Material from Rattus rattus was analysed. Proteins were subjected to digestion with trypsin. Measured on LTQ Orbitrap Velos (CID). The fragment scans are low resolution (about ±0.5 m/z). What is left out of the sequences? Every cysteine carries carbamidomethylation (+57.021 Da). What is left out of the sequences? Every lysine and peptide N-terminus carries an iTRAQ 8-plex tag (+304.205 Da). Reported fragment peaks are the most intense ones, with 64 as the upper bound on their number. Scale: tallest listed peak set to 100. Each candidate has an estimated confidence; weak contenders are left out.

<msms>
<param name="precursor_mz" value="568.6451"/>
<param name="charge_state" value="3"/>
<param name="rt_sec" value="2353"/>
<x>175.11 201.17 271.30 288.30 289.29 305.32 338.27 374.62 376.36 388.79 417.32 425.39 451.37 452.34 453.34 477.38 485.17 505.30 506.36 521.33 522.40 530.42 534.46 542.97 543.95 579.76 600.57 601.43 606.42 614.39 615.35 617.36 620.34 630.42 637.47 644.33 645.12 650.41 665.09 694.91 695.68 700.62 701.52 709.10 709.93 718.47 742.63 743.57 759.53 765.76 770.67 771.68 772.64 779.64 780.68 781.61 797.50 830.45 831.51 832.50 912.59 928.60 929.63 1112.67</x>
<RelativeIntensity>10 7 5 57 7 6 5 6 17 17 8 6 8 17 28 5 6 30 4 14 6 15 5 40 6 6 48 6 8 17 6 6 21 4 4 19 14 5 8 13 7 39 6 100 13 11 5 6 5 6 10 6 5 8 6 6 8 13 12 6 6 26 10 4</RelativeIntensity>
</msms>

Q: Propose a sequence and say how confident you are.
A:
- AEDRPLTAEELR, probability 0.99

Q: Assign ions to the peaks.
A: y1 = 175.11, y2 = 288.30, y3 = 417.32, y5 = 617.36, y6 = 718.47, y8 = 928.60, y9^2 = 542.97, y10^2 = 600.57, y11^2 = 665.09, b1 = 376.36, b2 = 505.30, b3 = 620.34, b4^2 = 388.79, b9^2 = 644.33, b10^2 = 709.10, y2-NH3 = 271.30, b4-NH3 = 759.53, a2 = 477.38, b2 isotope = 506.36, y8 isotope = 929.63

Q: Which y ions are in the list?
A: y1, y2, y3, y5, y6, y8, y9, y10 and y11.

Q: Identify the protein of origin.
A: Protein SPT2 homolog (Spty2d1, A0A8I6AF29, Rattus norvegicus), residues 191 to 202.